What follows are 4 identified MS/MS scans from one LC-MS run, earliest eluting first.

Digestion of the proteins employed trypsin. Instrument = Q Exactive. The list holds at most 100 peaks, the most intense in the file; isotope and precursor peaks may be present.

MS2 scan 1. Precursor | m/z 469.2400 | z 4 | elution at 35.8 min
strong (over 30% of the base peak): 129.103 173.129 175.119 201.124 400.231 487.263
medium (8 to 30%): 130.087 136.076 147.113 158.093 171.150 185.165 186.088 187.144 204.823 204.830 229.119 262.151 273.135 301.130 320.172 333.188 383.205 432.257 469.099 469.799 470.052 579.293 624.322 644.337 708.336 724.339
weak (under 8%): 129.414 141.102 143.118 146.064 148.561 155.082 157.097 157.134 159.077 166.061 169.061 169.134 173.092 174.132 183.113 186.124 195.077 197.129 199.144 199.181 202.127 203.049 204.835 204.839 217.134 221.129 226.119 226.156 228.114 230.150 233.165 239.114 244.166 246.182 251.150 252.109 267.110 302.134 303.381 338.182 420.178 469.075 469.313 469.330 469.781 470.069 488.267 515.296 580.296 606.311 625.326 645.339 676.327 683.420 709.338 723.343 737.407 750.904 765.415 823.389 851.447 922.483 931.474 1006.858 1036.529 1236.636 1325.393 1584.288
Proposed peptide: SIHYHTVNANLHSPQR (very strong)
Matched peaks: 173.129 a2, 201.124 b2, 487.263 y4, 175.119 y1, 400.231 y3, 136.076 imm(Y), 301.130 int(HY), 624.322 y5, 186.088 int(NA), 273.135 int(HY-CO), 158.093 y1-NH3, 383.205 y3-NH3, 320.172 b3-H2O, 202.127 b2 13C, 737.407 y6, 488.267 y4 13C, 251.150 int(IH), 174.132 a2 13C, 183.113 b2-H2O, 338.182 b3, 239.114 int(HT), 625.326 y5 13C, 1236.636 y11, 226.119 int(PQ), 302.134 int(HY) 13C, 606.311 y5-H2O, 851.447 y7, 922.483 y8, 1036.529 y9

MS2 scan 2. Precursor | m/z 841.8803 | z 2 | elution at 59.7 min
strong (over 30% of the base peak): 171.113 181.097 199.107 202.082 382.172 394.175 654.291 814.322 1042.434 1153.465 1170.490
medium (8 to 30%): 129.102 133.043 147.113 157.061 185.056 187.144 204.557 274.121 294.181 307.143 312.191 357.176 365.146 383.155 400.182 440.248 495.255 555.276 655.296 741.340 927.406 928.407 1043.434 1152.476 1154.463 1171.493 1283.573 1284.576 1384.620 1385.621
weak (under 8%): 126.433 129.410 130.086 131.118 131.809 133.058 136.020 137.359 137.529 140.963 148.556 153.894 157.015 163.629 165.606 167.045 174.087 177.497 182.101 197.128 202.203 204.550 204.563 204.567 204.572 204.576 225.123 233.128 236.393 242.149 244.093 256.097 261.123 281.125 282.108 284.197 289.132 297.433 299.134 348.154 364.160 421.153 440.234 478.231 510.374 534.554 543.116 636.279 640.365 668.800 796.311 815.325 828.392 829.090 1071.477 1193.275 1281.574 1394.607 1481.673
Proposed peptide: SNPTIQDLC[+57.0215]PYSC[+57.0215]K (very strong)
Matched peaks: 654.291 y5, 181.097 int(PT-H2O), 199.107 int(PT), 202.082 b2, 382.172 b4-H2O, 1170.490 y9, 171.113 int(PT-CO), 394.175 y3, 814.322 y6, 1042.434 y8, 1153.465 y9-NH3, 927.406 y7, 307.143 y2, 294.181 int(PTI-H2O), 1283.573 y10, 1171.493 y9 13C, 495.255 b5-H2O, 655.296 y5 13C, 147.113 y1, 1284.576 y10 13C, 440.248 int(PTIQ), 555.276 int(PTIQD), 928.407 y7 13C, 312.191 int(PTI), 383.155 b4-NH3, 185.056 b2-NH3, 1152.476 y9-H2O, 1043.434 y8 13C, 1384.620 y11, 1154.463 y9-NH3 13C, 1385.621 y11 13C, 357.176 int(IQD), 274.121 int(LC[+57.0215]), 400.182 b4, 741.340 y12^2, 133.043 imm(C(cam)), 129.102 y1-H2O, 421.153 int(C[+57.0215]PY), 174.087 a2, 1481.673 y12, 796.311 y6-H2O, 299.134 b3, 282.108 b3-NH3, 815.325 y6 13C, 130.086 y1-NH3, 242.149 int(IQ), 636.279 y5-H2O, 233.128 int(PY-CO), 348.154 int(PYS), 244.093 int(QD), 281.125 b3-H2O, 182.101 int(PT-H2O) 13C, 289.132 y2-H2O, 261.123 int(PY)

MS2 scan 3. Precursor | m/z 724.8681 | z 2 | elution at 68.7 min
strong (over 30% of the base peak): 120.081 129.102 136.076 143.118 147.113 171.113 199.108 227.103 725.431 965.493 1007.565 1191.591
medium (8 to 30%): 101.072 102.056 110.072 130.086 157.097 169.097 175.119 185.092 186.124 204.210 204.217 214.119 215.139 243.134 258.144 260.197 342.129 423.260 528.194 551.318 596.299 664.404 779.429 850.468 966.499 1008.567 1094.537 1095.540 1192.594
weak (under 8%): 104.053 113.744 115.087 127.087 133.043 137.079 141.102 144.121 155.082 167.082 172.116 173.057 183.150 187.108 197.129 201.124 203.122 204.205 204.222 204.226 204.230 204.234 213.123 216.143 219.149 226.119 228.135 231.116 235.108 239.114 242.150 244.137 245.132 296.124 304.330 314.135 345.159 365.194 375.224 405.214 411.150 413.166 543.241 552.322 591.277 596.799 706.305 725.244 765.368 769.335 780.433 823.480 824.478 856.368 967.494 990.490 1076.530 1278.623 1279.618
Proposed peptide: GLSPEDADLQYLK (very strong)
Matched peaks: 171.113 b2, 143.118 a2, 136.076 imm(Y), 147.113 y1, 199.108 int(PE-CO), 965.493 y8, 227.103 int(PE), 129.102 y1-H2O, 1191.591 y10, 260.197 y2, 1094.537 y9, 157.097 int(SP-CO), 664.404 y5, 185.092 int(SP), 850.468 y7, 423.260 y3, 342.129 int(PED), 966.499 y8 13C, 130.086 y1-NH3, 258.144 b3, 779.429 y6, 528.194 int(PEDAD), 101.072 imm(Q), 1192.594 y10 13C, 102.056 imm(E), 1095.540 y9 13C, 596.299 y10^2, 551.318 y4, 242.150 int(LQ), 780.433 y6 13C, 167.082 int(SP-H2O), 405.214 int(LQY), 967.494 y8 13C2, 201.124 int(LS), 1076.530 y9-H2O, 296.124 int(SPE-H2O), 172.116 b2 13C, 137.079 imm(Y) 13C, 1278.623 y11, 552.322 y4 13C, 1279.618 y11 13C, 596.799 y10^2 13C, 314.135 int(SPE), 144.121 a2 13C, 413.166 int(PEDA)

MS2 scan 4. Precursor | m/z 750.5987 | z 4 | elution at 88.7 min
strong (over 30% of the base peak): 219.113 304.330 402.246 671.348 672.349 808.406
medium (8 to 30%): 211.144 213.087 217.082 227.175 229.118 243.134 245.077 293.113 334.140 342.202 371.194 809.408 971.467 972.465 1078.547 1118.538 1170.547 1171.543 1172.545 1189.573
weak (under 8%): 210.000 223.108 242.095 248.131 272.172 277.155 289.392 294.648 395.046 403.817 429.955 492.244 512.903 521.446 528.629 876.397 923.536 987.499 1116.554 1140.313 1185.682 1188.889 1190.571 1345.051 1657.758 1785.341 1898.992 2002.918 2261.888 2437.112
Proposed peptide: FADEDGDGKLDLEEYLAFYHPGDNLR (strong)
Matched peaks: 671.348 y6, 808.406 y7, 672.349 y6 13C, 219.113 b2, 402.246 y3, 971.467 y8, 334.140 b3, 217.082 int(DE-CO), 1189.573 y10, 243.134 int(LE), 293.113 int(EY), 972.465 y8 13C, 342.202 int(LDL), 809.408 y7 13C, 229.118 int(LD), 1118.538 y9, 245.077 int(DE), 277.155 int(YL), 1190.571 y10 13C, 1116.554 y19-H2O^2